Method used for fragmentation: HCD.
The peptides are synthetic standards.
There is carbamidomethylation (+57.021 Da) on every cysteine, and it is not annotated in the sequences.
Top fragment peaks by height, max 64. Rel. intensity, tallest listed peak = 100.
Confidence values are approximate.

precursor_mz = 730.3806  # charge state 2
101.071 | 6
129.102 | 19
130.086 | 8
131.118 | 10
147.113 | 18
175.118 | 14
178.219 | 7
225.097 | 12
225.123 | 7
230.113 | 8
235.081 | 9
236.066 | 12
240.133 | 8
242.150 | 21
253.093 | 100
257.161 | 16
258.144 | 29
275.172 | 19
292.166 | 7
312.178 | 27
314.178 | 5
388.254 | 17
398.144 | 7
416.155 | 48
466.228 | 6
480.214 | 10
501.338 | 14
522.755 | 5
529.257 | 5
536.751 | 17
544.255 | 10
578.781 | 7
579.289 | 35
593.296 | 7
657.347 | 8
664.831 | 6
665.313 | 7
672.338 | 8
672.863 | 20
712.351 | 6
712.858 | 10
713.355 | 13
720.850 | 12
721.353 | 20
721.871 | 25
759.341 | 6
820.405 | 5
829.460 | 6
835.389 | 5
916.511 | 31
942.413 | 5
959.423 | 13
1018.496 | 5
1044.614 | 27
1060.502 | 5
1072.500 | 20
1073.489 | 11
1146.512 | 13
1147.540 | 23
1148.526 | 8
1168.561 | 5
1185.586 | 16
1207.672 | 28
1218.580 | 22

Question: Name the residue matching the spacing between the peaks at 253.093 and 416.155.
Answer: Delta = 163.062; match: tyrosine (Y) (residue mass 163.063).

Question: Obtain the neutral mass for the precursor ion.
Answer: 1458.747 Da = 2 × (m/z − 1.00728).

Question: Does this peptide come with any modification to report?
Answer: No, none.

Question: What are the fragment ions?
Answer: y1+ +K = 147.113; y2+ +Q = 275.172; y3+ +L = 388.254; y4+ +L = 501.338; y8+ = 916.511; y9+ +K = 1044.614; y10+ +Y = 1207.672; y11++ +H = 672.863; b2+ +DH = 253.093; b3+ +Y = 416.155; b4+ +K = 544.255; b6+ +SQ = 759.341; b8+ +AE = 959.423; b8++ = 480.214; b9+ +L = 1072.500; b9++ = 536.751; b10+ +L = 1185.586; b10++ = 593.296; y1-H2O+ = 129.102; y1-NH3+ = 130.086; y2-H2O+ = 257.161; y2-NH3+ = 258.144; b2-H2O+ = 235.081; b3-H2O+ = 398.144; b10-NH3+ = 1168.561; a2+ = 225.097; p-NH3++ = 721.871; int. LQ = 242.150; int. YK = 292.166; immonium Q = 101.071

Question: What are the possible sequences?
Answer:
- DHYKSQAELLQK [99%]